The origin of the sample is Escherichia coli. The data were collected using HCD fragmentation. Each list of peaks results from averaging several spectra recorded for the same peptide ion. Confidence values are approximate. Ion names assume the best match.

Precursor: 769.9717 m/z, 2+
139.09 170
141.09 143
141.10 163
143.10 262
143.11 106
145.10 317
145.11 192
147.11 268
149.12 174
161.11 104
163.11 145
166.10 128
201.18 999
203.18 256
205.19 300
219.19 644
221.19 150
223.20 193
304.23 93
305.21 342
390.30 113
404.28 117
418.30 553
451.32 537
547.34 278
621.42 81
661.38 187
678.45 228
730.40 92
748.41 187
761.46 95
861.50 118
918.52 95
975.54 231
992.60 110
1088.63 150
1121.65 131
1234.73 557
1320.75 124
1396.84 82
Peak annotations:
451.32 → y(1)
621.42 → y(3)
678.45 → y(4)
992.60 → y(7)
1121.65 → y(8)
418.30 → b(1)
547.34 → b(2)
661.38 → b(3)
748.41 → b(4)
861.50 → b(5)
918.52 → b(6)
975.54 → b(7)
1088.63 → b(8)
730.40 → b(4)-H2O
390.30 → a(1)
761.46 → p-NH3(2+)
305.21 → cleaved tag
Candidate sequences:
* [iTRAQ8plex]-LENSLGGIK[iTRAQ8plex]: very high, 99%
Monoisotopic mass: 1537.9289 Da
Intensity explained: 38%
Bond coverage: 8 of 8
Species: Escherichia coli